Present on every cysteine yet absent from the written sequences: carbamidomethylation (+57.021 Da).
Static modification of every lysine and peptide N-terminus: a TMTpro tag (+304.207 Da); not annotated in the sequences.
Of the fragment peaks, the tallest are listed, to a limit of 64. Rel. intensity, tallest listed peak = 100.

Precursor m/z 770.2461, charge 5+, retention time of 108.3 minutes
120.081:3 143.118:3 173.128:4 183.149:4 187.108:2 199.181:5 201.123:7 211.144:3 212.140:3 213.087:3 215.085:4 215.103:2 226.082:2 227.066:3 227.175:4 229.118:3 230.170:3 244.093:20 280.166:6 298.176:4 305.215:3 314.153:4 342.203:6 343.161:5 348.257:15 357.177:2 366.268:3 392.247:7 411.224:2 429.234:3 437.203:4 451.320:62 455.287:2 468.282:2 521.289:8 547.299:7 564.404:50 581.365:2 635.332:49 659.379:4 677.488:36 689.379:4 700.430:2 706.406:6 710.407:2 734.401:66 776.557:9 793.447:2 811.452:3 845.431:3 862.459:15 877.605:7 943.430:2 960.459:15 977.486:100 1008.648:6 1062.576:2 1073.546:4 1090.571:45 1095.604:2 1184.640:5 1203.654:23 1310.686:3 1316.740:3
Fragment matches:
- 451.320: y1
- 564.404: y2
- 677.488: y3
- 776.557: y4
- 877.605: y5
- 1008.648: y6
- 392.247: b1
- 521.289: b2
- 635.332: b3
- 734.401: b4
- 862.459: b5
- 977.486: b6
- 1090.571: b7
- 1203.654: b8
- 1316.740: b9
- 845.431: b5-17
- 960.459: b6-17
- 1073.546: b7-17
- 706.406: a4
- 1062.576: a7
- 173.128: int. VT-28
- 183.149: int. PL-28
- 187.108: int. DV-28
- 199.181: int. LL-28
- 201.123: int. VT
- 211.144: int. PL
- 215.103: int. DV
- 226.082: int. EN-18
- 227.175: int. LL
- 229.118: int. DL
- 244.093: int. EN
- 280.166: int. VTP-18
- 298.176: int. VTP
- 342.203: int. DLL
- 343.161: int. ENV
- 357.177: int. QDL
- 429.234: int. LDVT
- 455.287: int. DLLL
- 468.282: int. PLSLG
- 581.365: int. PLSLGI
- 305.215: tag ion
Putative peptide: SENVQDLLLLDVTPLSLGIETAGGVMTVLIK
Probability correct: 99%
Modified residues: only the fixed ones | Formula: C160[13C]14H298N36[15N]4O53S | Theoretical neutral mass: 3846.1925 Da | Error: +0.4 ppm | Explained intensity: 88% | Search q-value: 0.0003 | Precursor neutral mass: 3846.194 Da

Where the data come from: The sample under study is from Rattus norvegicus. Sample conditions: material: hippocampus; time: young adult (8 weeks old at start); tmt mix: ethanol gavage and water gavage rats; fraction: 16. Digest: trypsin. The instrument used was Q Exactive HF.